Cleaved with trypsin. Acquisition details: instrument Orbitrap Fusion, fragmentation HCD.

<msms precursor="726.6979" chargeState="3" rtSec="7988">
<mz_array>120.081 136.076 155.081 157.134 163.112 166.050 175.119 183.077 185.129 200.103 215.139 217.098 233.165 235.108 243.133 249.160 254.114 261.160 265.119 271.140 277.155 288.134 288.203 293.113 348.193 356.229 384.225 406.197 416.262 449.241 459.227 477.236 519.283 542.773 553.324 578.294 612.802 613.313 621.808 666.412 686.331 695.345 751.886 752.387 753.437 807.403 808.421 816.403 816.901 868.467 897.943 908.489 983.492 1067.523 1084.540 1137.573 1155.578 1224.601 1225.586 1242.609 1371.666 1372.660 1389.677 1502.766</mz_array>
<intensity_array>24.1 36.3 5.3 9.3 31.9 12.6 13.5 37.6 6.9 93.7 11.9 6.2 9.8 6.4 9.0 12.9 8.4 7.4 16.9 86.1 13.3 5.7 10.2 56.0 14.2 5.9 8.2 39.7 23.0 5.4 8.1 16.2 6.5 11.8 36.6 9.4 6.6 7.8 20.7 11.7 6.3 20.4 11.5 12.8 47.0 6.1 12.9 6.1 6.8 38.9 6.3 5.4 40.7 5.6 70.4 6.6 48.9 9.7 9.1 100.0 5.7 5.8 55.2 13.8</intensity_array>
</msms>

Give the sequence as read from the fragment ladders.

With m/z 726.6979 and charge 3+, the precursor has a neutral mass of 2177.072 Da.

Take water plus a proton (19.018) as the start and read the y series from the C-terminus:
y1 175.119: +156.101 = R
y2 288.203: +113.084 = L/I
y3 416.262: +128.059 = Q
y4 553.324: +137.062 = H
y5 666.412: +113.088 = L/I
y6 753.437: +87.025 = S
y7 868.467: +115.030 = D
y8 983.492: +115.025 = D
y9 1084.540: +101.048 = T
y10 1155.578: +71.038 = A
y11 1242.609: +87.031 = S
y12 1389.677: +147.068 = F
y13 1502.766: +113.089 = L/I
Delta (MH+ - last y): 675.31 = an unassigned stretch

Take a proton (1.007) as the start and read the b series from the N-terminus:
b2 200.103: +199.096 = a gap, perhaps A + Q
b3 271.140: +71.037 = A
b4 384.225: +113.085 = L/I

Between the cleavages of b 384.225 and y 1502.766, by the precursor mass: 292.10 = a gap, perhaps E + Y

These steps get as far as [gap 199.096]AL[gap 292.10]LFSATDDSLHQLR, leaving the gaps open. L stands for leucine or isoleucine, which have the same mass.

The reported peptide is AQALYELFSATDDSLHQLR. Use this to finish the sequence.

Gap 199.096 -> AQ (199.096)
Gap 292.10 -> YE (292.106)
Peptide mass: 2177.075 Da (calculated).

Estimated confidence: very high, 99%
Fragment matches: F immonium at 120.081, Y immonium at 136.076, internal AL-CO at 157.134, y1+ at 175.119, b2-NH3+ at 183.077, internal AL at 185.129, b2+ at 200.103, internal EL-CO at 215.139, internal FS-H2O at 217.098, internal LF-CO at 233.165, internal FS at 235.108, internal EL at 243.133, internal LY-CO at 249.160, b3-NH3+ at 254.114, internal LF at 261.160, internal YE-CO at 265.119, b3+ at 271.140, internal LY at 277.155, y2+ at 288.203, internal YE at 293.113, internal ALY at 348.193, a4+ at 356.229, b4+ at 384.225, internal LYE at 406.197, y3+ at 416.262, internal ALYE at 477.236, internal LYEL at 519.283, y9++ at 542.773, y4+ at 553.324, y10++ at 578.294, y11-H2O++ at 612.802, y11++ at 621.808, y5+ at 666.412, y12-H2O++ at 686.331, y12++ at 695.345, y13++ at 751.886, y13++ M+1 at 752.387, y6+ at 753.437, y14-H2O++ at 807.403, y14++ at 816.403, y14++ M+1 at 816.901, y7+ at 868.467, y15++ at 897.943, y8+ at 983.492, y9-NH3+ at 1067.523, y9+ at 1084.540, y10-H2O+ at 1137.573, y10+ at 1155.578, y11-H2O+ at 1224.601, y11-NH3+ at 1225.586, y11+ at 1242.609, y12-H2O+ at 1371.666, y12-NH3+ at 1372.660, y12+ at 1389.677, y13+ at 1502.766